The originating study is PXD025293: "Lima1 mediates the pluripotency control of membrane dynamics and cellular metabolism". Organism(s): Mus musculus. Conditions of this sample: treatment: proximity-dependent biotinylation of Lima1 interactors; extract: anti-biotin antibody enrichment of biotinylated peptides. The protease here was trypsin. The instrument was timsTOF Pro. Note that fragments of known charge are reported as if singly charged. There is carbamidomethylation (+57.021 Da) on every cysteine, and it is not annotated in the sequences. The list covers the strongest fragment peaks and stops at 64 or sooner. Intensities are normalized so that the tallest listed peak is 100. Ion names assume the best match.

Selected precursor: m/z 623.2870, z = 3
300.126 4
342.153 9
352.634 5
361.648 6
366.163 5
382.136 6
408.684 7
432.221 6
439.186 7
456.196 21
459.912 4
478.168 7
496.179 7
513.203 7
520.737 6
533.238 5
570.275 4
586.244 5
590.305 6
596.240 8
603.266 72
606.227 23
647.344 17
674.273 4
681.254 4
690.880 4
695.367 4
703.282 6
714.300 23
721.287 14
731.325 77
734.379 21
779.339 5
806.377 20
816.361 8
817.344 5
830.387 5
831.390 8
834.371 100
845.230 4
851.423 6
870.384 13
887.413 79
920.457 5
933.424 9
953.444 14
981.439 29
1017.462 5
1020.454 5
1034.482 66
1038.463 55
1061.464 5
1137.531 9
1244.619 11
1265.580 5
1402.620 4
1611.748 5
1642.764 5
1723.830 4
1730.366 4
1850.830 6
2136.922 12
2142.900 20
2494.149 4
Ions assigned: y2 342.153 | y3 456.196 | y4 603.266 | y5 731.325 | y5^2 366.163 | y6 830.387 | y7 887.413 | y8 1034.482 | y10 1244.619 | b3 382.136 | b4 496.179 | b6 721.287 | b7 834.371 | b8 981.439 | b9 1038.463 | b10 1137.531 | b11 1265.580 | y4-17 586.244 | y5-17 714.300 | y7-17 870.384 | y8-17 1017.462 | b4-18 478.168 | b5-18 606.227 | b6-18 703.282 | b6-17^2 352.634 | b7-18 816.361 | b7-17 817.344 | b7-18^2 408.684 | b9-18 1020.454 | a7 806.377 | a8 953.444 | int. FGVQ 432.221
Suggested sequence: EDHNQPLFGVQFNWH (99%)
Theoretical neutral mass: 1866.8438 Da; Mass error: -2.5 ppm; Explained intensity: 77%; Bonds covered: 11 of 14; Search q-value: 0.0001; Taxon: Mus musculus; Neutral mass: 1866.839 Da; Peptide ends: one end was not made by the enzyme; Order taken from the database: E1-H3, W14-H15